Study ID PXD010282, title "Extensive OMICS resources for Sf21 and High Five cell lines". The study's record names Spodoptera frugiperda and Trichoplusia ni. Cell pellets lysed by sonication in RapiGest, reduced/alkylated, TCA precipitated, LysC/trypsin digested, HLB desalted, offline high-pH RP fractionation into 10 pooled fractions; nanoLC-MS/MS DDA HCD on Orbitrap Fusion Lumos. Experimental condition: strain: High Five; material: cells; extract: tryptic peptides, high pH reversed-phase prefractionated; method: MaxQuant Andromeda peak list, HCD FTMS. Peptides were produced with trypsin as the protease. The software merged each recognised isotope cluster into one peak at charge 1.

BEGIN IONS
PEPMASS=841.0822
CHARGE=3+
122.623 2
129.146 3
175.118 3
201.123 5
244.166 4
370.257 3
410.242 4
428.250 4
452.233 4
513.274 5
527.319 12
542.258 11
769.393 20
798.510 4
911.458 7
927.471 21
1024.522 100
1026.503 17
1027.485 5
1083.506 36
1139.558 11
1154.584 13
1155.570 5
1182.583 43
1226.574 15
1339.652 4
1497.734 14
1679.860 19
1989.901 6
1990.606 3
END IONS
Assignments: y1 = 175.118; y3 = 452.233; y6 = 769.393; y8 = 927.471; y9 = 1024.522; y10 = 1139.558; y11 = 1226.574; y12 = 1339.652; y21^2 = 1155.570; b8 = 911.458; b9 = 1026.503; b10 = 1083.506; b10^2 = 542.258; b11 = 1182.583; b14 = 1497.734; a11 = 1154.584; int(VT) = 201.123
ID: PNLRDVTDDGVLSDPSAGFINYR (secure, 99%)
Mods: none | Intensity explained: 82% | Bonds covered: 12 of 22 | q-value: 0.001 | Residues the ladder does not order: P1-N2, L3-D8, S16-A17, G18-I20, N21-Y22